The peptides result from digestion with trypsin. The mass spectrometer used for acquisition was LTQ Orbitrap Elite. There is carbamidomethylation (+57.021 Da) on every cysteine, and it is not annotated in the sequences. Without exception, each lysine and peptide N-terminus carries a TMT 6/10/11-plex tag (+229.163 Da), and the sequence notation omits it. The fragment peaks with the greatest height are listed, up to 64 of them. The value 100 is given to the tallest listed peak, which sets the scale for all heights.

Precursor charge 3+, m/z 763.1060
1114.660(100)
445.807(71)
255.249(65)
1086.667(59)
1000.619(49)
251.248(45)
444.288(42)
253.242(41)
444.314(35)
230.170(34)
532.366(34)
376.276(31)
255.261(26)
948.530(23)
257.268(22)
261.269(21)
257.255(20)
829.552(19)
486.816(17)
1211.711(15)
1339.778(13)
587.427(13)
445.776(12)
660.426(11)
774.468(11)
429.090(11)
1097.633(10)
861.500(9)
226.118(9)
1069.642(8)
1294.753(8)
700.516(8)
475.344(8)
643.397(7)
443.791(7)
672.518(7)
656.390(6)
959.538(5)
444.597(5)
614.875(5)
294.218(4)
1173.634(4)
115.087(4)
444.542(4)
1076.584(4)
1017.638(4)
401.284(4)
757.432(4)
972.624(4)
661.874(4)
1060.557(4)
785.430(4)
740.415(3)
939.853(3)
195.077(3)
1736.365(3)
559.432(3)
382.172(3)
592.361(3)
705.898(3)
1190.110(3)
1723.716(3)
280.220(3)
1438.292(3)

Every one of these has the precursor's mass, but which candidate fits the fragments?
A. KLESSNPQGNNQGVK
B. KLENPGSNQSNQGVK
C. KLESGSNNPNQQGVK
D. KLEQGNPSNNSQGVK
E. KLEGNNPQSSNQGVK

E, which is KLEGNNPQSSNQGVK.

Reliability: 99%
Identified fragments:
m/z 230.170: intact tag
m/z 294.218: b1^2+
m/z 376.276: y1
m/z 443.791: b4^2+
m/z 475.344: y2
m/z 532.366: y3
m/z 559.432: a1
m/z 587.427: b1
m/z 643.397: y4-17
m/z 660.426: y4
m/z 661.874: b8-17^2+
m/z 672.518: a2
m/z 700.516: b2
m/z 757.432: b10^2+
m/z 774.468: y5
m/z 829.552: b3
m/z 861.500: y6
m/z 948.530: y7
m/z 972.624: a5
m/z 1000.619: b5
m/z 1076.584: y8
m/z 1086.667: a6
m/z 1097.633: b6-17
m/z 1114.660: b6
m/z 1173.634: y9
m/z 1211.711: b7
m/z 1339.778: b8